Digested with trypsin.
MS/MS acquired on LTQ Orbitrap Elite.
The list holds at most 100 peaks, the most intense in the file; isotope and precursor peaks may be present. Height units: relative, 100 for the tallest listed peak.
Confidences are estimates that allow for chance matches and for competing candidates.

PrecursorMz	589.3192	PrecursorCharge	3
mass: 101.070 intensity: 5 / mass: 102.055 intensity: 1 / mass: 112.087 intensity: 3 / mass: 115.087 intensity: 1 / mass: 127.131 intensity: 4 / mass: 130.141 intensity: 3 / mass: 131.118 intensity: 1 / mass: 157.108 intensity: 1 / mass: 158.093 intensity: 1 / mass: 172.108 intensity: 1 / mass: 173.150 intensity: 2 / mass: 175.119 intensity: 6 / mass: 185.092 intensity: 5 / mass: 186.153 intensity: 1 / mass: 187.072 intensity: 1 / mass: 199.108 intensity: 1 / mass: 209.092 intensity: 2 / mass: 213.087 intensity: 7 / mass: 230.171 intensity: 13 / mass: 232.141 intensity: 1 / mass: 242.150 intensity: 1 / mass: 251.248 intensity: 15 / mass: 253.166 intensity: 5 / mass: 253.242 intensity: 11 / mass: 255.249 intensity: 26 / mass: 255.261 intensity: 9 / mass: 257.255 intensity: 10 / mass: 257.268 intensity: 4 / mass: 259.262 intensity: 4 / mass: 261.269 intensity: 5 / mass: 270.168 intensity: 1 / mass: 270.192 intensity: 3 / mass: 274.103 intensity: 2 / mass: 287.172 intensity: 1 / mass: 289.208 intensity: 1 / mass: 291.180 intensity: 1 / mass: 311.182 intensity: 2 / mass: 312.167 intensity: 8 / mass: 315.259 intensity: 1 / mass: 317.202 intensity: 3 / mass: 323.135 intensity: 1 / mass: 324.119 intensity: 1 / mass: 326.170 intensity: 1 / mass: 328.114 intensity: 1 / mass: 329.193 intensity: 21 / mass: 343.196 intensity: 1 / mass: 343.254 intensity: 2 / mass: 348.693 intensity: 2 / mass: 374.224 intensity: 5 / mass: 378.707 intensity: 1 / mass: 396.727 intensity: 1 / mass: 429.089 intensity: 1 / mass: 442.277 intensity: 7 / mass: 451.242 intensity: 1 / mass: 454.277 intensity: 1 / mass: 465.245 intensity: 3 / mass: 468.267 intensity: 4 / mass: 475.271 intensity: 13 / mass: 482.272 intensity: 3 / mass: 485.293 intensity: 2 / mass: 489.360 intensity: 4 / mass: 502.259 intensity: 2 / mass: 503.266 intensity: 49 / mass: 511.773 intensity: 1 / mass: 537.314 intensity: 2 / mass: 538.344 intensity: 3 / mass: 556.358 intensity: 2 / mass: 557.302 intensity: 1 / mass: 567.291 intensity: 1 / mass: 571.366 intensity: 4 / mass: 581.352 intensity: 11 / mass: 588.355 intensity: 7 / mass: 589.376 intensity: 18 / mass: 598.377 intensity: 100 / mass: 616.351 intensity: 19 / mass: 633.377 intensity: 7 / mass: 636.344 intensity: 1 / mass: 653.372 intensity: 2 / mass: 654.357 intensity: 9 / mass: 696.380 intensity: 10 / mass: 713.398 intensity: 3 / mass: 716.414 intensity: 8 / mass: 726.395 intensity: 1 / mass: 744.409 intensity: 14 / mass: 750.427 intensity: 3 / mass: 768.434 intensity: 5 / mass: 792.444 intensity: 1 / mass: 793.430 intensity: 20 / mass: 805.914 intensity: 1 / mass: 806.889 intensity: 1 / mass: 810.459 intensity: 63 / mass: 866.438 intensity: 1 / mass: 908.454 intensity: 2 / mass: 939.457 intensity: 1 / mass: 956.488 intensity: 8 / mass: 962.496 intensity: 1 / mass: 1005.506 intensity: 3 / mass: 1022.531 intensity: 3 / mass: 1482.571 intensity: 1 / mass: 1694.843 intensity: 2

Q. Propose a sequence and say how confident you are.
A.
#1 [+229.1629]-SGELQPDPDLRPGR (prob. 0.99)

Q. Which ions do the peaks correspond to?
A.
101.070  Imm-Q
102.055  Imm-E
112.087  Imm-R-NH3
127.131  tag reporter
130.141  tag reporter
157.108  y_1-H2O
158.093  y_1-NH3
175.119  y_1
185.092  int PD-CO
187.072  int GE
213.087  int PD
230.171  cleaved tag
232.141  y_2
242.150  int LQ
270.192  int LR
289.208  a_1
291.180  y_5-NH3++
311.182  y_3-H2O
312.167  y_3-NH3
317.202  b_1
326.170  int PDL
328.114  int DPD
329.193  y_3
348.693  y_6-NH3++
374.224  b_2
396.727  y_7-H2O++
468.267  y_4-NH3
475.271  a_3
482.272  int PDLR
485.293  y_4
503.266  b_3
511.773  y_9++
567.291  y_10-NH3++
581.352  y_5-NH3
588.355  a_4
598.377  y_5
616.351  b_4
636.344  int PDLRPG
696.380  y_6-NH3
713.398  y_6
716.414  a_5
726.395  b_5-H2O
744.409  b_5
792.444  y_7-H2O
793.430  y_7-NH3
810.459  y_7
908.454  y_8-NH3
939.457  b_7-NH3
956.488  b_7
1005.506  y_9-NH3
1022.531  y_9

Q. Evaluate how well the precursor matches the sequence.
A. A theoretical m/z of 589.3180 puts the error at +2.0 ppm.

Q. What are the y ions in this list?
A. y1, y2, y3, y4, y5, y6, y7 and y9.